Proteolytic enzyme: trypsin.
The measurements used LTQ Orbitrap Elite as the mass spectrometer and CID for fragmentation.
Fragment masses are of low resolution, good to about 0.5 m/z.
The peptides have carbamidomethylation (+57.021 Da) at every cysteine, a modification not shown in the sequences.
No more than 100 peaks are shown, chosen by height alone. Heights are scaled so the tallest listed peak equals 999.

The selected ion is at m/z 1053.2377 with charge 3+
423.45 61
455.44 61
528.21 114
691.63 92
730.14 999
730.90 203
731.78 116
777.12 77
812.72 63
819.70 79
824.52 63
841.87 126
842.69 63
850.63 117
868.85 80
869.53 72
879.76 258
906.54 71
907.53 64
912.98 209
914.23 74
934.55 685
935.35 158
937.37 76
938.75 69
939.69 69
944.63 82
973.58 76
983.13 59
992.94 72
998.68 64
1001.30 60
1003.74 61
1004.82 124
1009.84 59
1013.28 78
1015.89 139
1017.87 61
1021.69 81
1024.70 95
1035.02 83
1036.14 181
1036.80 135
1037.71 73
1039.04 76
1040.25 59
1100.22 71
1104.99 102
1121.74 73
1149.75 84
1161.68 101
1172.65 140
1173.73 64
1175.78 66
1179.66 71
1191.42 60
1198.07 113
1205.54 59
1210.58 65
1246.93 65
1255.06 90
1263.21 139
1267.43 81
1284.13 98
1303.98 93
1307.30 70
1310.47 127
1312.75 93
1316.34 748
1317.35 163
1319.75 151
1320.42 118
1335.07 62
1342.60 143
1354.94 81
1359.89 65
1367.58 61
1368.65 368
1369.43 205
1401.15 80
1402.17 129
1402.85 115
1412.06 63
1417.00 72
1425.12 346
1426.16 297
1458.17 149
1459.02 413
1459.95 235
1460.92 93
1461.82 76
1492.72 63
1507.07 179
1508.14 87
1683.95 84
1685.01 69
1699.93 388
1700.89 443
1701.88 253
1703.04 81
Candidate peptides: {"NKDGIPAVVERLEYDPNRSANIALVLYK": "very likely"}
PTMs: none
Molecular formula: C141H229N39O43
Monoisotopic mass: 3156.6931 Da
Precursor error: -0.6 ppm
Residues whose order the peaks leave open: N1-K2, G4-I5, A7-R11, L12-E13, Y14-D15, P16-N21, I22-L24, Y27-K28
Peak assignments: 423.45 (y3), 528.21 (b5), 730.14 (y13++), 819.70 (y7), 850.63 (b15++), 868.85 (y15++), 879.76 (b24+++), 934.55 (y25+++), 1004.82 (b27+++ or y9), 1179.66 (b11), 1267.43 (y22++), 1368.65 (b25++), 1401.15 (y25++), 1425.12 (b26++), 1458.17 (y26++), 1459.02 (y13), 1459.95 (y13 isotope), 1699.93 (b15), 1700.89 (b15 isotope)